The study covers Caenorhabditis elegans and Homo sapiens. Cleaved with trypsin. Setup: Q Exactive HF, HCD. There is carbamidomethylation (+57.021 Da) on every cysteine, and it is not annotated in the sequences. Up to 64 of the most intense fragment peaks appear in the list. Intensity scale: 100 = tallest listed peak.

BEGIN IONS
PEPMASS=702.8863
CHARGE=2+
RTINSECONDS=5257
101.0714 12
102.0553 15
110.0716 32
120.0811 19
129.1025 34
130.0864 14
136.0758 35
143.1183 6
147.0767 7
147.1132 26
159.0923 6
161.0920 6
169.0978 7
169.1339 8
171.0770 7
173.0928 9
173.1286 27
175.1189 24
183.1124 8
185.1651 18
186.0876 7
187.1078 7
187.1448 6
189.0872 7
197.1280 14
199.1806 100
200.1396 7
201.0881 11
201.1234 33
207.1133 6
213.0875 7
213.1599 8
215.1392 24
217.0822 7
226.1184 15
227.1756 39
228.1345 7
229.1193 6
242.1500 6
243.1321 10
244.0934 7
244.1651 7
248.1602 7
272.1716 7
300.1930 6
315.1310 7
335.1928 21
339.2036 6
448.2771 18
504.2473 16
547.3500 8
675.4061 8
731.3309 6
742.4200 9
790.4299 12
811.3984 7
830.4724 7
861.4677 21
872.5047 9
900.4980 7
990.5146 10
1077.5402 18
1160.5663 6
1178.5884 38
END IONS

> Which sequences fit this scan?
#1 IITSEADQVLSTK (99%)

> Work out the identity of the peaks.
199.1806 [a2], 227.1756 [b2], 1178.5884 [y11], 129.1025 [y1-H2O], 147.1132 [y1], 335.1928 [y3], 861.4677 [y8], 448.2771 [y4], 1077.5402 [y10], 102.0553 [imm E], 130.0864 [y1-NH3], 790.4299 [y7], 101.0714 [imm Q], 990.5146 [y9], 547.3500 [y5], 675.4061 [y6], 315.1310 [ADQ internal], 248.1602 [y2], 300.1930 [VLS internal], 1160.5663 [y11-H2O]

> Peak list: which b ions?
b2.

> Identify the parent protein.
Uncharacterized protein R05D3.9 (R05D3.9/R05D3.10, P34542, Caenorhabditis elegans), residues 565 to 577.

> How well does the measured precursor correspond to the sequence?
The expected m/z is 702.8827, making the error +5.2 ppm.